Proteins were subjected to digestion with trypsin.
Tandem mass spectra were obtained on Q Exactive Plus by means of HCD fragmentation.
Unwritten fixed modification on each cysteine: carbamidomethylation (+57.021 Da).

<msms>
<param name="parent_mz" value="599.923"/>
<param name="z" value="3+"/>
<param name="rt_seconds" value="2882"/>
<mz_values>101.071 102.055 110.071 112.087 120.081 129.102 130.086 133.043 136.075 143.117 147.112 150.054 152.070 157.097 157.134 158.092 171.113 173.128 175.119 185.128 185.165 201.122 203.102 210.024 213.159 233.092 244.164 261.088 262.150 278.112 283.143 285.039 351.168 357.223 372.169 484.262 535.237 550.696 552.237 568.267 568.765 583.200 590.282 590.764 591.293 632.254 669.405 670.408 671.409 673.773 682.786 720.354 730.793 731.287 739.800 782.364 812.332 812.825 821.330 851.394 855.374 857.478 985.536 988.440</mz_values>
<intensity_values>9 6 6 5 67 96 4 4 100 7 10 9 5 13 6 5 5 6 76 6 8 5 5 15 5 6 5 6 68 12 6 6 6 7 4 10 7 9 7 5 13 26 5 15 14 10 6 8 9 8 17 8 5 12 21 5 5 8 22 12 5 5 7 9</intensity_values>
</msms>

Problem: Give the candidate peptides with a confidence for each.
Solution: {"GVYNTCDHMETLDSR": "99%"}

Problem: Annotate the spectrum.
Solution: 175.119: y1; 262.150: y2; 720.354: y6; 851.394: y7; 988.440: y8; 552.237: y9^2+; 632.254: y10^2+; 682.786: y11^2+; 739.800: y12^2+; 821.330: y13^2+; 157.097: b2; 812.332: b14^2+; 158.092: y1-17; 673.773: y11-18^2+; 730.793: y12-18^2+; 731.287: y12-17^2+; 812.825: y13-17^2+; 129.102: a2; 261.088: ME internal; 278.112: YN internal; 102.055: imm E; 110.071: imm H; 112.087: imm R-17; 133.043: imm C(cam); 136.075: imm Y